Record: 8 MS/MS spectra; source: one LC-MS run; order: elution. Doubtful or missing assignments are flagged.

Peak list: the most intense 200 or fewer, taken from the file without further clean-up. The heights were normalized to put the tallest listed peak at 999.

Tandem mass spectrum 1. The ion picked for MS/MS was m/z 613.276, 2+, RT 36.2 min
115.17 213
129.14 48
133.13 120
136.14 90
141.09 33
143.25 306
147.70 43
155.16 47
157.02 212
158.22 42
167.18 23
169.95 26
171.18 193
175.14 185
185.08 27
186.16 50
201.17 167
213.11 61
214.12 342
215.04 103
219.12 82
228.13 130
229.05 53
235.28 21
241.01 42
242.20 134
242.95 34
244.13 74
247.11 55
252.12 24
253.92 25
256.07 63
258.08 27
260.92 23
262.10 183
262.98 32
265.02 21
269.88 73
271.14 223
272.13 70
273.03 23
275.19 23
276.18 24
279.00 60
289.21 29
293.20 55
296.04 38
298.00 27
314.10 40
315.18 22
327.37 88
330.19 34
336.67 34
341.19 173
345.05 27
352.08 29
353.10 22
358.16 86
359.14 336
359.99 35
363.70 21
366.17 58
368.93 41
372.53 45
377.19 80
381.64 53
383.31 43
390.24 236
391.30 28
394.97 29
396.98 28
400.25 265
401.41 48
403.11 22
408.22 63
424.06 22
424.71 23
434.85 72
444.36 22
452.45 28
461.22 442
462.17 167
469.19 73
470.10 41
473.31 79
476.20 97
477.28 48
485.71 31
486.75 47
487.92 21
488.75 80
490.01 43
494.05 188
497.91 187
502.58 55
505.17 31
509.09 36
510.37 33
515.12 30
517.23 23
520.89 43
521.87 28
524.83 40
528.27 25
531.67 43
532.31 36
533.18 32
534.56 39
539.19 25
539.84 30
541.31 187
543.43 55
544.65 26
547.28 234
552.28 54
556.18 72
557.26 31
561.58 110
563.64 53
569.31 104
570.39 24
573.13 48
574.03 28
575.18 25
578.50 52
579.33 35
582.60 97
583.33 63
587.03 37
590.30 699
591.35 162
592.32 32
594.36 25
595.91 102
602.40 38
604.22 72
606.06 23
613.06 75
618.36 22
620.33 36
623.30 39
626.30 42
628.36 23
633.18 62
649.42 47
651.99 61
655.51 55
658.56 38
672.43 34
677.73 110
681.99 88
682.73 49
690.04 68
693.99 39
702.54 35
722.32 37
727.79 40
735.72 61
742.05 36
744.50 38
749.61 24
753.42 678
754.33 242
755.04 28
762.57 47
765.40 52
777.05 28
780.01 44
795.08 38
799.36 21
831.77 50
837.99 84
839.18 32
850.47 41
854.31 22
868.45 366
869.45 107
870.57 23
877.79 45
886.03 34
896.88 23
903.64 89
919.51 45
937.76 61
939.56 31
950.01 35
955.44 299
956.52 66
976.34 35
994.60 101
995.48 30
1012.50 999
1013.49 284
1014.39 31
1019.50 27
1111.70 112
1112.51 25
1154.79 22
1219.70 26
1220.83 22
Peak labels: 115.17 b(1); 136.14 imm(Y); 175.14 y(1); 186.16 a(2); 214.12 b(2); 262.10 y(2); 271.14 b(3); 330.19 a(4); 341.19 b(4)-NH3; 358.16 b(4); 390.24 y(3); 391.30 y(3) 13C; 461.22 y(4); 462.17 y(4) 13C; 473.31 b(5); 497.91 y(9)-H2O^2; 590.30 y(5); 591.35 y(5) 13C; 753.42 y(6); 754.33 y(6) 13C; 765.40 b(7); 868.45 y(7); 869.45 y(7) 13C; 955.44 y(8); 956.52 y(8) 13C; 1012.50 y(9); 1013.49 y(9) 13C
Top hit: [Carbamyl]-AVGSDYEAQSR 0.90
Modifications: carbamylation on the N-terminus
Bond coverage: 10 of 10
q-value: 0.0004

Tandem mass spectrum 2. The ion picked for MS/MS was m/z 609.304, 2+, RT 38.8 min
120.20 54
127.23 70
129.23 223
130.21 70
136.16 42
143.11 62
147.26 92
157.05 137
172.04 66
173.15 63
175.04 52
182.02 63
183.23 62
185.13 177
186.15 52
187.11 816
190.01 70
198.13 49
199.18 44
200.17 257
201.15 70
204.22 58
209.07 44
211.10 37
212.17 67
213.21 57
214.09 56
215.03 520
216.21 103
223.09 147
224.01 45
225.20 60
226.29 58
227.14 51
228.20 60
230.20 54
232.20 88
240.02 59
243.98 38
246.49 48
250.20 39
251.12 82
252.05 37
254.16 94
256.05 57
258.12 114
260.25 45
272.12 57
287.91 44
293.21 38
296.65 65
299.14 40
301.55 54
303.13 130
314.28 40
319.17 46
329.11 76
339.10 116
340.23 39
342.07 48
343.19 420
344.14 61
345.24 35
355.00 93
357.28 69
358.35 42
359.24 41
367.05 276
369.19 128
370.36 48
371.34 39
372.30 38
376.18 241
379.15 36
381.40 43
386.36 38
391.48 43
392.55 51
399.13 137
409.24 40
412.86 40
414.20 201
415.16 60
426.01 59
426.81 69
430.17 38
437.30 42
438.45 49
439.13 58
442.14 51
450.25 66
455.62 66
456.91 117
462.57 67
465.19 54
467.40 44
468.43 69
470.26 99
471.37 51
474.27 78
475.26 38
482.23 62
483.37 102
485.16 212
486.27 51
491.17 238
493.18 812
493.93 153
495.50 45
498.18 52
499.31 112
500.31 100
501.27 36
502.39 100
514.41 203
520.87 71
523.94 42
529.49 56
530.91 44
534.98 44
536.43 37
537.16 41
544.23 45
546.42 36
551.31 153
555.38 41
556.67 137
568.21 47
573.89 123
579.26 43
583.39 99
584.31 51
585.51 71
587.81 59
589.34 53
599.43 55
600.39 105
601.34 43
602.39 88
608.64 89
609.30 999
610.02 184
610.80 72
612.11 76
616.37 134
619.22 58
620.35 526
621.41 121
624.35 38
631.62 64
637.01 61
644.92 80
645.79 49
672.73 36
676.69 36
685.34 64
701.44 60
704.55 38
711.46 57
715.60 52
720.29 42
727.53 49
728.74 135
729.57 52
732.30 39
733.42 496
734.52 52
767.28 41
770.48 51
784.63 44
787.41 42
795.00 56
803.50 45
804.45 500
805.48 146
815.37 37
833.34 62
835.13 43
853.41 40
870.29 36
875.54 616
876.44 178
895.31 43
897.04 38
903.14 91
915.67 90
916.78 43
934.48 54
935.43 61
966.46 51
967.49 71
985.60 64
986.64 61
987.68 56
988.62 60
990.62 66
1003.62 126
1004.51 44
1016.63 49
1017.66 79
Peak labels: 147.26 y(1); 187.11 a(2); 200.17 y(2)-H2O; 215.03 b(2); 319.17 y(3); 343.19 b(3); 367.05 y(7)^2; 376.18 y(4); 414.20 b(4); 415.16 b(4) 13C; 474.27 y(5)-NH3; 485.16 b(5); 486.27 b(5) 13C; 491.17 y(5); 502.39 y(10)^2; 600.39 p-H2O^2; 620.35 y(6); 621.41 y(6) 13C; 733.42 y(7); 734.52 y(7) 13C; 804.45 y(8); 805.48 y(8) 13C; 875.54 y(9); 876.44 y(9) 13C; 1003.62 y(10); 1004.51 y(10) 13C
Top hit: DVQAAIEN[Deamidated]GTAK 0.99
Modifications: deamidation on N8
Bond coverage: 9 of 11
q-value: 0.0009

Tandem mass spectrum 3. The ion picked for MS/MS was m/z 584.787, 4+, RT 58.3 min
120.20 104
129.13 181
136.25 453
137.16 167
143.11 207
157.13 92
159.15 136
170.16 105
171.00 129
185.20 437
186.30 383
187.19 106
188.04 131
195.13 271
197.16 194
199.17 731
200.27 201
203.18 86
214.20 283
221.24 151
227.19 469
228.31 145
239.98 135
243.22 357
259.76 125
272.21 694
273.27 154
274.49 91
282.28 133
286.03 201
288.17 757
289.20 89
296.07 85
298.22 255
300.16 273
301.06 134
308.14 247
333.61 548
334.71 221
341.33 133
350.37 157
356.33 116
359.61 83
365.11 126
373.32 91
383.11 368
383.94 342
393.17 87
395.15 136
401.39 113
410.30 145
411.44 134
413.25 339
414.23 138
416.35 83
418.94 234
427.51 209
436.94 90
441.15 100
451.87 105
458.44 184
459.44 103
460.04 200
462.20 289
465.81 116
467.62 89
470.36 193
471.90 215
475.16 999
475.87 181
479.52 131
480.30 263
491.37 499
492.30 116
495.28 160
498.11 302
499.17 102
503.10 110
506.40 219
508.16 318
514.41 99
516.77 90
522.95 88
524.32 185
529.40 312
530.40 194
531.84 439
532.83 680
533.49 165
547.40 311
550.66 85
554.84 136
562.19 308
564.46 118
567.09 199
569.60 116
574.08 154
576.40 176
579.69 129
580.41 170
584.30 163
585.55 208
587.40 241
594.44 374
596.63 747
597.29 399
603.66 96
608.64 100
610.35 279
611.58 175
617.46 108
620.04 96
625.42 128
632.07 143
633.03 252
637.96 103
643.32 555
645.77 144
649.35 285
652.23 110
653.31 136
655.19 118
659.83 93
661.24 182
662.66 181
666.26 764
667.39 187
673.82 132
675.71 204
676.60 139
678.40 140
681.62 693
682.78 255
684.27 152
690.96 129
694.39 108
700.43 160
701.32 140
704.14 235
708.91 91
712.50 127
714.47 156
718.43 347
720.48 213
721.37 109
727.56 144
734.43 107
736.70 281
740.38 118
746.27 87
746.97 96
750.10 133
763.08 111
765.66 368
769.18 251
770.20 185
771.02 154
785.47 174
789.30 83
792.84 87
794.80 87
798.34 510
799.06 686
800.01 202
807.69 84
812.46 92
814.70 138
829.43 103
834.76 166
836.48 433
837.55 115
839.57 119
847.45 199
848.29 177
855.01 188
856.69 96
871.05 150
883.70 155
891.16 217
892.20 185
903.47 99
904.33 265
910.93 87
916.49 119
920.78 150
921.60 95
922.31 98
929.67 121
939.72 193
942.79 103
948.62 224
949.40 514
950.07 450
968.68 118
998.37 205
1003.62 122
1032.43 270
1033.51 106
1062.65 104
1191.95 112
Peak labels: 136.25 imm(Y); 195.13 b(2); 272.21 y(2); 296.07 b(3); 401.39 y(3); 498.11 b(5); 499.17 b(5) 13C; 529.40 y(5); 531.84 y(10)^2; 596.63 y(11)^2; 637.96 b(12)^2; 661.24 b(6); 666.26 y(6); 667.39 y(6) 13C; 681.62 y(13)^2; 694.39 b(13)^2; 718.43 b(7); 765.66 y(7); 836.48 y(8); 837.55 y(8) 13C; 847.45 b(8); 949.40 y(9); 968.68 b(19)^2; 1032.43 b(10); 1033.51 b(10) 13C; 1062.65 y(10)
Top hit: GHTN[Deamidated]SYGEQGIELLAVHAGEPR 0.95
Modifications: deamidation on N4
Bond coverage: 17 of 21
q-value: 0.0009

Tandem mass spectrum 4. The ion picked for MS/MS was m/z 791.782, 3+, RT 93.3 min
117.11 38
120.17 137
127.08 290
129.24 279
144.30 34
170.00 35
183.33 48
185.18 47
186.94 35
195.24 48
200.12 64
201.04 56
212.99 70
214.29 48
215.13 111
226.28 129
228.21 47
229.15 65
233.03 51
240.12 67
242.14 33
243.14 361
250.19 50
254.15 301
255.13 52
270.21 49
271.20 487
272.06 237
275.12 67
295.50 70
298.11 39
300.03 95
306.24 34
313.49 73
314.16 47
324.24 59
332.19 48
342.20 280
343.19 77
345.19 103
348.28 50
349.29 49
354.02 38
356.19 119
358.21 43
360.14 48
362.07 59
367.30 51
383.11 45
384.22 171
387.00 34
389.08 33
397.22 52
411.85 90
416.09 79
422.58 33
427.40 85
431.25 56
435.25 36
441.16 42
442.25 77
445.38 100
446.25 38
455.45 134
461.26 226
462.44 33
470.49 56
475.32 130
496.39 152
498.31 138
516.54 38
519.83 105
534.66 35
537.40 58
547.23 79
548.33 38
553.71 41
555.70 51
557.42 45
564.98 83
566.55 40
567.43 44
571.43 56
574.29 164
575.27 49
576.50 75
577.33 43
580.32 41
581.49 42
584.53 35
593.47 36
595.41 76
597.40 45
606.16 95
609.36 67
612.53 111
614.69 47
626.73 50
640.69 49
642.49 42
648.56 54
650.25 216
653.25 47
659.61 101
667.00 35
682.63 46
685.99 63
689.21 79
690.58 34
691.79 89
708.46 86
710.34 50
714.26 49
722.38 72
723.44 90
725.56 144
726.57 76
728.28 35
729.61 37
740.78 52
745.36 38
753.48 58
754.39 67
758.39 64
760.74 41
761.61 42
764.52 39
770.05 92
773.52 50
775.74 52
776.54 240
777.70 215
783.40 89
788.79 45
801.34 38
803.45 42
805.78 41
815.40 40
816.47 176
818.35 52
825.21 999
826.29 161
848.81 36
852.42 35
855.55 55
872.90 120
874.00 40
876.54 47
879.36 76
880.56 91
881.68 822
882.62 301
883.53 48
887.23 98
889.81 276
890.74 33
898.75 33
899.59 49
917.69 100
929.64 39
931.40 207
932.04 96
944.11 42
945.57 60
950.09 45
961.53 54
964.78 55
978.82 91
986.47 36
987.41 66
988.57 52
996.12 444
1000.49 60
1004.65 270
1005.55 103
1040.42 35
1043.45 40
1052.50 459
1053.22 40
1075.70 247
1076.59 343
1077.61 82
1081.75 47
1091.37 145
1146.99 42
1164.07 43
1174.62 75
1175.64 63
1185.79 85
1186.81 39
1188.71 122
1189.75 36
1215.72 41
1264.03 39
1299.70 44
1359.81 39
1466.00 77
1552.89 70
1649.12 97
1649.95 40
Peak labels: 120.17 imm(F); 243.14 a(2); 254.15 b(2)-NH3; 271.20 b(2); 345.19 y(6)^2; 384.22 b(3); 411.85 b(7)^2; 445.38 y(8)^2; 455.45 b(8)^2; 475.32 y(4); 496.39 b(4)-NH3; 574.29 y(5); 575.27 y(5) 13C; 612.53 b(5); 650.25 b(11)^2; 659.61 y(12)^2; 708.46 b(6)-NH3; 725.56 b(6); 726.57 b(6) 13C; 776.54 y(7); 825.21 y(15)^2; 881.68 y(16)^2; 889.81 y(8); 890.74 y(8) 13C; 931.40 y(17)^2; 1004.65 y(9); 1005.55 y(9) 13C; 1052.50 y(19)^2; 1075.70 y(10); 1185.79 b(10); 1186.81 b(10) 13C; 1188.71 y(11); 1189.75 y(11) 13C; 1649.12 y(15); 1649.95 y(15) 13C
Top hit: VK[Carbamyl]LEVLPSFELADLSDVSIKK 0.45; else [Carbamyl]-VKLEVLPSFELADLSDVSIKK 0.40
The site of the modification is ambiguous.

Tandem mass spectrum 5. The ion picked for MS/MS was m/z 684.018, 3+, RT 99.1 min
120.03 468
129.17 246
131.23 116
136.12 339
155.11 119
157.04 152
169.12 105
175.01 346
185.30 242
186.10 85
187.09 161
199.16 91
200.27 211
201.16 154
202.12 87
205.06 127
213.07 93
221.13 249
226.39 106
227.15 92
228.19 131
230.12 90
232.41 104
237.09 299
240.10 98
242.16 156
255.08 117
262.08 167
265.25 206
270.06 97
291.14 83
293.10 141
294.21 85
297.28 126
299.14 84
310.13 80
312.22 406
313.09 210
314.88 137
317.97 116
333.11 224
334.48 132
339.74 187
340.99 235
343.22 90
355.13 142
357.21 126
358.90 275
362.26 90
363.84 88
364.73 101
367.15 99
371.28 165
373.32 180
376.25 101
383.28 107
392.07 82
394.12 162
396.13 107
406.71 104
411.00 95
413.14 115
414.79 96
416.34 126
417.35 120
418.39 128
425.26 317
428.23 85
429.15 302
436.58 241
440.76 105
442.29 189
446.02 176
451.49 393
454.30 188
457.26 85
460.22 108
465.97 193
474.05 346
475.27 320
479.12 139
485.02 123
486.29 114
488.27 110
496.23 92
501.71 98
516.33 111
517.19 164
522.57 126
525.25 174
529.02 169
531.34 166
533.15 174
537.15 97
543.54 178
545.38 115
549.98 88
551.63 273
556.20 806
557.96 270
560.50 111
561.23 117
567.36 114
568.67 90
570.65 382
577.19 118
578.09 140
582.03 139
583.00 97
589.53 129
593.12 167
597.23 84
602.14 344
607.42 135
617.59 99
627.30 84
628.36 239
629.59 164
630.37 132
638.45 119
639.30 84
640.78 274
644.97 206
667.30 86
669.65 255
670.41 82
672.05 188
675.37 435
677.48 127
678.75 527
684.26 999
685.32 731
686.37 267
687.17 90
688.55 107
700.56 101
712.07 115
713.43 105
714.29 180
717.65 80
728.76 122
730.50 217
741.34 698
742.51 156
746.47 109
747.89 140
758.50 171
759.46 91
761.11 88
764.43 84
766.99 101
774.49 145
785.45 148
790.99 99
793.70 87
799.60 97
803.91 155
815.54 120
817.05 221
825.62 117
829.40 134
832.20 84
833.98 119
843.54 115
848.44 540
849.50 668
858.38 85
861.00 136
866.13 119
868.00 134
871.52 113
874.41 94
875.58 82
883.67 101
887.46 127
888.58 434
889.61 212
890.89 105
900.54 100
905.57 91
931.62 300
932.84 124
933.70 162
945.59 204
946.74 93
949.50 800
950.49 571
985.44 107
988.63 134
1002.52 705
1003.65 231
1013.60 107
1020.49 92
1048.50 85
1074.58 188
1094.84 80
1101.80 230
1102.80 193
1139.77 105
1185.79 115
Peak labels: 120.03 imm(F); 129.17 a(1); 136.12 imm(Y); 175.01 y(1); 312.22 y(2); 425.26 y(3); 442.29 b(3); 551.63 b(9)^2; 556.20 y(4); 582.03 y(10)^2; 602.14 b(10)^2; 628.36 b(4); 712.07 y(12)^2; 741.34 b(5); 742.51 b(5) 13C; 747.89 b(12)^2; 848.44 y(6); 888.58 b(6); 889.61 b(6) 13C; 945.59 b(7); 946.74 b(7) 13C; 949.50 y(7); 950.49 y(7) 13C; 1002.52 b(8); 1003.65 b(8) 13C; 1048.50 y(8)
Top hit: [Carbamyl]-LREWLFGGVTYEMLHR 0.70

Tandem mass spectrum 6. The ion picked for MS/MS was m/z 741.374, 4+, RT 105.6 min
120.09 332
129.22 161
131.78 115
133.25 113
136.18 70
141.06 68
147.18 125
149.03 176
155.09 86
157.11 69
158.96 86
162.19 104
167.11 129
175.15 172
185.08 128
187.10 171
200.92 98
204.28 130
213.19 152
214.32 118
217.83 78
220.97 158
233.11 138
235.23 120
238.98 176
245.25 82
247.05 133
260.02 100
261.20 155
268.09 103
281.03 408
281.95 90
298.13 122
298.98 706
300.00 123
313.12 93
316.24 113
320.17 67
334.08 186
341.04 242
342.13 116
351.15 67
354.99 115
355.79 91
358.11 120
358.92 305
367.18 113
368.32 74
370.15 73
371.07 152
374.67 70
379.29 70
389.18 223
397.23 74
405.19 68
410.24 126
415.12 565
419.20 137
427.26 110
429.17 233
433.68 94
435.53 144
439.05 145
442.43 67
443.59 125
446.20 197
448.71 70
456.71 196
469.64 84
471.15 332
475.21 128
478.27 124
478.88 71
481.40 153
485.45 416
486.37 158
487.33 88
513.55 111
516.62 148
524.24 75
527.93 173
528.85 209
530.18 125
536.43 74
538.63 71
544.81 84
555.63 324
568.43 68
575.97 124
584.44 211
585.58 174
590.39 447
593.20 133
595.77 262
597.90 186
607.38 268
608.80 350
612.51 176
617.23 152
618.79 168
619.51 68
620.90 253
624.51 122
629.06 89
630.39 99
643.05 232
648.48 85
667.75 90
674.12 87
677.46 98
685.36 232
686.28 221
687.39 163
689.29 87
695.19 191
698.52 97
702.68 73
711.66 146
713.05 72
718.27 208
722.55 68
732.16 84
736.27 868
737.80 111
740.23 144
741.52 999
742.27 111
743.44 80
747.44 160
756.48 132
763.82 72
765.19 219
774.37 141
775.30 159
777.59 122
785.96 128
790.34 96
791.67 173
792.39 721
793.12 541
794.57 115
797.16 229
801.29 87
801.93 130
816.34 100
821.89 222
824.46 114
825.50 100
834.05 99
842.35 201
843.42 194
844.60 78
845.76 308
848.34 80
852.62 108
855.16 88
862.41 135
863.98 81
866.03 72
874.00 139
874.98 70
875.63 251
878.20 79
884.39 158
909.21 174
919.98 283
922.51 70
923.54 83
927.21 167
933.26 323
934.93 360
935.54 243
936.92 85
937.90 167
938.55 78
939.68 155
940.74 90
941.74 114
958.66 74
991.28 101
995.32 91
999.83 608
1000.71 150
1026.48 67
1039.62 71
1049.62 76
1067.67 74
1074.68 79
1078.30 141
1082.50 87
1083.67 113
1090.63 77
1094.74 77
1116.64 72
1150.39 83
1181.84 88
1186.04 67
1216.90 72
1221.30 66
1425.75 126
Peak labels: 120.09 imm(F); 157.11 y(1)-H2O; 175.15 y(1); 261.20 b(2); 405.19 b(4); 485.45 y(4); 486.37 y(4) 13C; 648.48 b(7); 792.39 y(14)^2; 797.16 b(16)^2; 842.35 y(7); 934.93 y(17)^2; 999.83 y(18)^2; 1150.39 b(12); 1181.84 b(23)^2; 1186.04 y(22)^2
Top hit: FLGSVSGGC[Carbamidomethyl]VEGEVITEALDVIEDGRPR isolated at M+1 0.90
Modifications: carbamidomethylation on C9
Bond coverage: 13 of 27
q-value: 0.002

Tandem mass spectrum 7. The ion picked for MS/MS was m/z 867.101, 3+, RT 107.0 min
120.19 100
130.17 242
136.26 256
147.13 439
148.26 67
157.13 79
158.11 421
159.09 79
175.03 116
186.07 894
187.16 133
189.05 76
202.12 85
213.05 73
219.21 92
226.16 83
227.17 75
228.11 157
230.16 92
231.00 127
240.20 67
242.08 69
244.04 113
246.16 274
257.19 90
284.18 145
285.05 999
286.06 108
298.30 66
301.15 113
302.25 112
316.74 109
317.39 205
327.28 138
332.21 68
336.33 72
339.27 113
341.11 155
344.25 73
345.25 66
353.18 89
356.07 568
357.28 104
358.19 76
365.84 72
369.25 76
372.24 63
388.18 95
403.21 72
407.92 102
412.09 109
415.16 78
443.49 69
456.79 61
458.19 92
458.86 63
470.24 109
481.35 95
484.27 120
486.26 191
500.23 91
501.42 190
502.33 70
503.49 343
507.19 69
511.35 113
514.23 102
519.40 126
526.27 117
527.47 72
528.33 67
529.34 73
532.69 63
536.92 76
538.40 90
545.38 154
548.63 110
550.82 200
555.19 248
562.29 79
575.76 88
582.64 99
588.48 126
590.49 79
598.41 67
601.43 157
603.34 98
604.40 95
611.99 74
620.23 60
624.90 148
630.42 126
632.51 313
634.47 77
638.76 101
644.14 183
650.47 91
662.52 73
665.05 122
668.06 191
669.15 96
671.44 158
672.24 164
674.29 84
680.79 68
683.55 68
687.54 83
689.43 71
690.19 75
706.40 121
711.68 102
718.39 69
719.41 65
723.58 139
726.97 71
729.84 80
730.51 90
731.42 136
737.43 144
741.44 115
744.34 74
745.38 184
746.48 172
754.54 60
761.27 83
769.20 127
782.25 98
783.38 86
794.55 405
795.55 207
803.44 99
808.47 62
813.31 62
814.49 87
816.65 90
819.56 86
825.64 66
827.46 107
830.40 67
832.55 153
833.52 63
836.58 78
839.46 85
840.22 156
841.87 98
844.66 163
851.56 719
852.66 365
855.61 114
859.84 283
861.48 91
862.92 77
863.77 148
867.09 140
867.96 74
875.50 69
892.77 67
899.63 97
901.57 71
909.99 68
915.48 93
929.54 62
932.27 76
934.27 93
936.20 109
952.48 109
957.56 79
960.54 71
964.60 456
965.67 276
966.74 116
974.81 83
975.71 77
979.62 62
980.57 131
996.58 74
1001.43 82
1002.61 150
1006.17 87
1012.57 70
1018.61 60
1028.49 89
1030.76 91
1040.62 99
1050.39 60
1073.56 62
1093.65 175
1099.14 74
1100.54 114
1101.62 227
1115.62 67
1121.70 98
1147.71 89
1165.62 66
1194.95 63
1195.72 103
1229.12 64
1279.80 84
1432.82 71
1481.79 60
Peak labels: 120.19 imm(F); 136.26 imm(Y); 147.13 y(1); 158.11 a(2); 186.07 b(2); 246.16 y(2); 257.19 a(3); 285.05 b(3); 317.39 y(3); 356.07 b(4); 503.49 y(4); 590.49 b(6); 632.51 b(12)^2 or y(5)-H2O; 650.47 y(5); 668.06 b(13)^2; 687.54 b(7); 737.43 y(6); 794.55 y(7); 795.55 y(7) 13C; 851.56 y(8); 852.66 y(8) 13C; 861.48 p-H2O^3; 899.63 y(17)^2; 964.60 y(9); 965.67 y(9) 13C; 1001.43 b(10); 1093.65 y(10); 1100.54 b(11)
Top hit: [Carbamidomethyl]-GAVAFSPDQAVYAATELGGSFWAVK 0.75

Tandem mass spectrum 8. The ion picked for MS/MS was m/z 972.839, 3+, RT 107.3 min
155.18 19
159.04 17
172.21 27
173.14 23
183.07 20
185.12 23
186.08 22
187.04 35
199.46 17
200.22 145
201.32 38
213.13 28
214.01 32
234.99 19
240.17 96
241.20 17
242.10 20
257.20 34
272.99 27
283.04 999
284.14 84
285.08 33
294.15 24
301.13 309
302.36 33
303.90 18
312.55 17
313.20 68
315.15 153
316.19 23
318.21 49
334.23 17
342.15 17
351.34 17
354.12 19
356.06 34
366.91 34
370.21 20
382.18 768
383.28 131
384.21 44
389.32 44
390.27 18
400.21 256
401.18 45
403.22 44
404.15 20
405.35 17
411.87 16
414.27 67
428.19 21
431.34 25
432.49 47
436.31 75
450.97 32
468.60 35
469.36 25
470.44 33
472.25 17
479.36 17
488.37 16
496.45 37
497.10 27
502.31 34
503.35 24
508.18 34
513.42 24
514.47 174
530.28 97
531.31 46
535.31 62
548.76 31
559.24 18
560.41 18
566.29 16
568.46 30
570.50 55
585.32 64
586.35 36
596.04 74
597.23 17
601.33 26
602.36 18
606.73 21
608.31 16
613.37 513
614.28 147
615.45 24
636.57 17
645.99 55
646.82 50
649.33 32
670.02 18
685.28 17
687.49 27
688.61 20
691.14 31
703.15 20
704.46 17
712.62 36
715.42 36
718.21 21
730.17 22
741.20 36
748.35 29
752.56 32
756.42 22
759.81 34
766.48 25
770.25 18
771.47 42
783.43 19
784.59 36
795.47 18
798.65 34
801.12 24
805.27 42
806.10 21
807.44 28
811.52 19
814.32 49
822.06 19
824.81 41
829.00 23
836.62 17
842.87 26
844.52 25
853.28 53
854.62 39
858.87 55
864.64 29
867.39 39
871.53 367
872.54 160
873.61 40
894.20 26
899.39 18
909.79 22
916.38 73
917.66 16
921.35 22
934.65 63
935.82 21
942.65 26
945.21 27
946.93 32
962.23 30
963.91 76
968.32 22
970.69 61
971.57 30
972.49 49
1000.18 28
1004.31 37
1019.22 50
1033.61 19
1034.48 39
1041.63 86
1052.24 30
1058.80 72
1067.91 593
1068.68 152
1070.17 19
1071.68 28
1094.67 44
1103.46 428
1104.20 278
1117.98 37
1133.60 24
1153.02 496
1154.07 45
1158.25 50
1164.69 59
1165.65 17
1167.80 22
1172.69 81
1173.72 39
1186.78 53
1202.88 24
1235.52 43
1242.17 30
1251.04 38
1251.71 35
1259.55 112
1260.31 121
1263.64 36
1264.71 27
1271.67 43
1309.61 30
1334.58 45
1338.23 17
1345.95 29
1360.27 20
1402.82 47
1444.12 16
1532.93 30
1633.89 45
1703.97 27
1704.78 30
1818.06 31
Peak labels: 172.21 a(2); 200.22 b(2); 283.04 b(3)-H2O; 301.13 b(3); 382.18 b(4)-H2O; 383.28 b(4)-H2O 13C; 400.21 b(4); 401.18 b(4) 13C; 514.47 b(5); 530.28 y(4); 531.31 y(4) 13C; 613.37 b(6); 614.28 b(6) 13C; 871.53 y(7); 872.54 y(7) 13C; 970.69 y(8); 971.57 y(8) 13C; 1041.63 y(9); 1067.91 y(19)^2; 1103.46 y(20)^2; 1153.02 y(21)^2; 1172.69 y(10); 1173.72 y(10) 13C; 1259.55 y(23)^2; 1271.67 y(11); 1402.82 y(12); 1703.97 y(15); 1704.78 y(15) 13C
Top hit: [Carbamyl]-GVTVNVVAPGYIATEMVMAVPEDIRNK 0.85
Modifications: carbamylation on the N-terminus
Bond coverage: 15 of 26
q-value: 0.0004

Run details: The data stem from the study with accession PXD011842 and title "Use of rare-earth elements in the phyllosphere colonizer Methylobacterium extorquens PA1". Material from Methylorubrum extorquens PA1 was analysed. Experimental condition: strain: PA1; material: bacterial cells. Enzyme used for proteolysis: trypsin. Tandem mass spectra were obtained on Orbitrap Fusion by means of HCD fragmentation. Fragments were measured at unit resolution, so match them within 0.5 m/z.